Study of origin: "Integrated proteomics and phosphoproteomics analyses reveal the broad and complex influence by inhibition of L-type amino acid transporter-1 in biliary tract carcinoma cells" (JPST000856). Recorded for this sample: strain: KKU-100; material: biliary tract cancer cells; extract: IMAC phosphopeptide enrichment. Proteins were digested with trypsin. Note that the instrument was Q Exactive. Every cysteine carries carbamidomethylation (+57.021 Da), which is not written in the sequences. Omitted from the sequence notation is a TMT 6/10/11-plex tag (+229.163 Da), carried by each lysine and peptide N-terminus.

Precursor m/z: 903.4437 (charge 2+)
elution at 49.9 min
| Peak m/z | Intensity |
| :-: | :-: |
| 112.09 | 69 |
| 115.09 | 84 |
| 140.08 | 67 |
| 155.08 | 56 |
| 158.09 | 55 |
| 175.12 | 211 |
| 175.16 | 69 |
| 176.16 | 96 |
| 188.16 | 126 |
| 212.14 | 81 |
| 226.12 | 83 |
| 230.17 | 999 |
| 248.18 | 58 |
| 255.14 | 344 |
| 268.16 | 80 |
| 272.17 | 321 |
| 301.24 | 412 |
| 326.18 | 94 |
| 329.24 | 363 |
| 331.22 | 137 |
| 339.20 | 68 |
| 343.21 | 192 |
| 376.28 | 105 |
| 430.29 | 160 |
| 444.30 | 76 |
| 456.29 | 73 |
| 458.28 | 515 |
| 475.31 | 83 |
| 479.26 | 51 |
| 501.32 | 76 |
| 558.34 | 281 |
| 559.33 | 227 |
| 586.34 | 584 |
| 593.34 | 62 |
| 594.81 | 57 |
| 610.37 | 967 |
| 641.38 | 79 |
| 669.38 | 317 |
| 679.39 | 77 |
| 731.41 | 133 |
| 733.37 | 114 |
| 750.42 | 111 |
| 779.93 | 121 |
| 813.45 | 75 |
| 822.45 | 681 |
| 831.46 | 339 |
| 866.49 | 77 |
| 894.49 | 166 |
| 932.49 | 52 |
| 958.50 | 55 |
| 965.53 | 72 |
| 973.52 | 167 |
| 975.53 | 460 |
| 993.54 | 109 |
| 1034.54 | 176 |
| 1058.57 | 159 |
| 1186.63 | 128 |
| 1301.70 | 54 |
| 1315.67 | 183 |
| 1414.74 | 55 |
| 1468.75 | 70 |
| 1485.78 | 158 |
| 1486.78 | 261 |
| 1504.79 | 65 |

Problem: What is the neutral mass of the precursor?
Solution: 1804.873 Da, the result of (m/z minus 1.00728) times 2.

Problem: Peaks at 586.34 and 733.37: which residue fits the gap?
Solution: The gap amounts to 147.03; the matching residue is methionine (M) with oxidation at residue mass 147.04.

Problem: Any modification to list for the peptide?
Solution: Yes, as follows: oxidation on M4 and phosphorylation on S8.

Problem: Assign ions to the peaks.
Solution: 112.09 = immonium R-NH3; 155.08 = internal-PG; 158.09 = y1-NH3; 175.12 = y1; 226.12 = internal-PQ; 230.17 = cleaved tag; 255.14 = y2-NH3; 268.16 = internal-PGL; 272.17 = y2; 301.24 = a1; 326.18 = y3-NH3; 329.24 = b1; 339.20 = internal-PGLA; 343.21 = y3; 430.29 = a2; 456.29 = y4; 458.28 = b2; 558.34 = a3; 586.34 = b3; 593.34 = y6-NH3; 610.37 = y6; 669.38 = b4-CH4SO; 679.39 = y7-H3PO4; 733.37 = b4; 750.42 = y8-H3PO4; 894.49 = b6-CH4SO; 965.53 = b7-CH4SO; 975.53 = y10-H3PO4

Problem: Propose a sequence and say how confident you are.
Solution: VEQM(+15.99)PQAS(+79.97)PGLAPR [99%]

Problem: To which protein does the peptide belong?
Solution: MICAL-like protein 1 (MICALL1, Q8N3F8), residues 571 to 584.

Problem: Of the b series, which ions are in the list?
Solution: b1, b2, b3 and b4.

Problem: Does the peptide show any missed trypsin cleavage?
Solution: Zero missed sites.

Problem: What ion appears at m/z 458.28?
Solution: The annotation at m/z 458.28 is b2, which stands for the first 2 residues (VE), charge 1+.